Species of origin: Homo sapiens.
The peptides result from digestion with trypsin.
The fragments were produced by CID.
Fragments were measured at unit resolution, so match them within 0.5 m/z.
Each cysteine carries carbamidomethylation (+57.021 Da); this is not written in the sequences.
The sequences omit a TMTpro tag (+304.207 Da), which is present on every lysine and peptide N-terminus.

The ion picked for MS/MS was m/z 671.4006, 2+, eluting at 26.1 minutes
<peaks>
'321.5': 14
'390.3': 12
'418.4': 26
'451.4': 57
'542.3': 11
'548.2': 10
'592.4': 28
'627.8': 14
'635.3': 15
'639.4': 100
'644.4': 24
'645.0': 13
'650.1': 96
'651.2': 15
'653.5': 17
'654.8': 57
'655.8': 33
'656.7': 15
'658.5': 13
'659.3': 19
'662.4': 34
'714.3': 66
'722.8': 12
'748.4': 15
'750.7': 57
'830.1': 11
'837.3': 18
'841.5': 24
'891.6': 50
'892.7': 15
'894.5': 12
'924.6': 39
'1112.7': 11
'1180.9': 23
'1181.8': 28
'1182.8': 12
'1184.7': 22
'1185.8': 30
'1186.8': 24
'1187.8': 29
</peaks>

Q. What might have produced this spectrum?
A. ISSPSDK
Probability: 0.98

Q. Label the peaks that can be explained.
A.
y1: 451.4
y4: 750.7
b6: 891.6
y6: 924.6
prec-H2O++: 662.4
b3: 592.4
b1: 418.4
y3: 653.5
b6 M+1: 892.7
a1: 390.3

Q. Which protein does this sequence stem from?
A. Histone-lysine N-methyltransferase NSD2 (NSD2, O96028), residues 192 to 198.